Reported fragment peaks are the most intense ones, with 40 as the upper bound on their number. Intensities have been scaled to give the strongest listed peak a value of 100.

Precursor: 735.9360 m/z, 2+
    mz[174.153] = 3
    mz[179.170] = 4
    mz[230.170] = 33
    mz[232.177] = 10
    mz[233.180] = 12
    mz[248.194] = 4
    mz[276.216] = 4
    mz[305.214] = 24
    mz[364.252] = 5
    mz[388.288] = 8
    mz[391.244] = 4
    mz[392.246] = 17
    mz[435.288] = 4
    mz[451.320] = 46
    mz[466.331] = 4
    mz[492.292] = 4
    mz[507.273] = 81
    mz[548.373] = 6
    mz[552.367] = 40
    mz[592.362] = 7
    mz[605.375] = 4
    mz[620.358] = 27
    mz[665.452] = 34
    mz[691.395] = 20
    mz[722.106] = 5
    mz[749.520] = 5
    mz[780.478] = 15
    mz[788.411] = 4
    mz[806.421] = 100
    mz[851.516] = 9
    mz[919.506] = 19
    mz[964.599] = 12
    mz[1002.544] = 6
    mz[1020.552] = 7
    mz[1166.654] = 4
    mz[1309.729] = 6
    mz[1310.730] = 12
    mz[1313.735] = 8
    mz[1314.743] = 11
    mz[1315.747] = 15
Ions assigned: 451.320 = y1 +K(+304.21) | 552.367 = y2 +T | 665.452 = y3 +I | 780.478 = y4 +D | 851.516 = y5 +A | 964.599 = y6 +L | 392.246 = b1 +(+304.21)-S | 507.273 = b2 +D | 620.358 = b3 +L | 691.395 = b4 +A | 806.421 = b5 +D | 919.506 = b6 +I | 1020.552 = b7 +T | 788.411 = b5-H2O | 1002.544 = b7-H2O | 364.252 = a1 | 592.362 = a3 | 305.214 = tag ion
Assignment: (+304.21)-SDLADITK(+304.21) - very high
Modifications: a TMTpro tag on the N-terminus and a TMTpro tag on K8 | Molecular formula: C52[13C]14H113N11[15N]4O21 | Bonds covered: 7 of 7 | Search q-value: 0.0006 | Source protein: N-acetyltransferase 8 (GCN5-related) family member 4 (Nat8f4, M0RDW3) | Taxon: Rattus norvegicus | Order not fixed by the main ion series: none

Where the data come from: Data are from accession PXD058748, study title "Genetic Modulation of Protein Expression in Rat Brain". Sample from Rattus norvegicus. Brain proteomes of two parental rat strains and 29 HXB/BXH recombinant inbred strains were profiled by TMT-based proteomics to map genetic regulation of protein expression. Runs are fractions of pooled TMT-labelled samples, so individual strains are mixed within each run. Recorded for this sample: material: whole brain. Proteins were subjected to digestion with trypsin. Instrument: Orbitrap Fusion; fragmentation: HCD.